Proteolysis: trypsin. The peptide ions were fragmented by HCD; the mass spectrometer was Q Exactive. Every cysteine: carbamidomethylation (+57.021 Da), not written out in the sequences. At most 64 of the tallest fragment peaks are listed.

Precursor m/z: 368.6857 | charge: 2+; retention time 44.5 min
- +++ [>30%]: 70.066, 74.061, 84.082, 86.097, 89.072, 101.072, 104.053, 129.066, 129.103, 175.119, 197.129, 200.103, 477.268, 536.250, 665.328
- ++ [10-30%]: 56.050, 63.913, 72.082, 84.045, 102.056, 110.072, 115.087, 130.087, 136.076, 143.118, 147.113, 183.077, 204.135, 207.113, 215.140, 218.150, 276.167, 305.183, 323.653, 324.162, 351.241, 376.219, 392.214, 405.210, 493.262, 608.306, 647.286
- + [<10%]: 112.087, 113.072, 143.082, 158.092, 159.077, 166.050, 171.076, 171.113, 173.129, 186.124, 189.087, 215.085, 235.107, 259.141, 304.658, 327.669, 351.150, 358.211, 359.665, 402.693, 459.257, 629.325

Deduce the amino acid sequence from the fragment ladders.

Converting the precursor at m/z 368.6857 (2+) to neutral mass gives 735.357 Da.

y-ion ladder, read starting at the C-terminus, from H2O plus a proton (19.018):
y1 147.113: +128.095 = K
y2 218.150: +71.037 = A
y4 376.219: +158.069 = a gap that fits A + S, or G + T (order open)
y5 477.268: +101.049 = T
y6 608.306: +131.038 = M
y7 665.328: +57.022 = G
Between the last y ion and the whole peptide (MH+): 71.04 = A

Sequence with mass gaps: AGMT(158.069 Da)AK.

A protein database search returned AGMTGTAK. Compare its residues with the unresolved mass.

158.069 Da is GT, whose residues add up to 158.069.
Peptide mass: 735.359 Da (calculated).

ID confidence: 0.99
Matched peaks:
imm M	104.053
y1-H2O	129.103
imm K-NH3	84.082
y5	477.268
imm T	74.061
b2	129.066
y7	665.328
a2	101.072
y1	147.113
y6	608.306
y4	376.219
y7-H2O++	324.162
y1-NH3	130.087
y2	218.150
y6++	304.658
y4-H2O	358.211
y5-H2O	459.257